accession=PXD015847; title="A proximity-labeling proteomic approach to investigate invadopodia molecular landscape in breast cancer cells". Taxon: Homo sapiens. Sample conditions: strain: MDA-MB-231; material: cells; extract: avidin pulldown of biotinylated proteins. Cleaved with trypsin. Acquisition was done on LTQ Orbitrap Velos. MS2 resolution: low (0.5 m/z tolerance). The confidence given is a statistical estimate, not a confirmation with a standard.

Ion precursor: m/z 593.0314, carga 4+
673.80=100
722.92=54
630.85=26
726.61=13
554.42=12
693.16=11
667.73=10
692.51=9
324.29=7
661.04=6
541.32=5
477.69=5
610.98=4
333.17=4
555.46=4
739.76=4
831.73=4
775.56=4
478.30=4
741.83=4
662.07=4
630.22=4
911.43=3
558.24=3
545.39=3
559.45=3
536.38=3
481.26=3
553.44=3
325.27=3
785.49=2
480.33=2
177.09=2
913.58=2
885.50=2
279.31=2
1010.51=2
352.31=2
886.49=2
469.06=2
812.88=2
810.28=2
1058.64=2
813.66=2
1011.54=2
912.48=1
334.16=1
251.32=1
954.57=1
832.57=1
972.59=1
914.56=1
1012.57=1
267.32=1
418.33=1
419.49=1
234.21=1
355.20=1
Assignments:
541.32,y5
785.49,y7 +ED
913.58,y8 +K
1010.51,y9 +P
554.42,y10^2 +P
661.04,y12^2 +VN
831.73,y15^2 +PED
673.80,y18^3 +EAR
352.31,b2 +[Carbamidomethyl]-FF
481.26,b3 +E
177.09,a1
324.29,a2
667.73,y18-H2O^3 or y18-NH3^3
914.56,y8 iso1
1011.54,y9 iso1
Suggested sequence: [Carbamidomethyl]-FFEARPEDVNPPKEDYGSSK
Estimated confidence: 0.60
Alternative assignments: FFE[Carbamidomethyl]ARPEDVNPPKEDYGSSK, probability 0.05
The fragments leave the site open.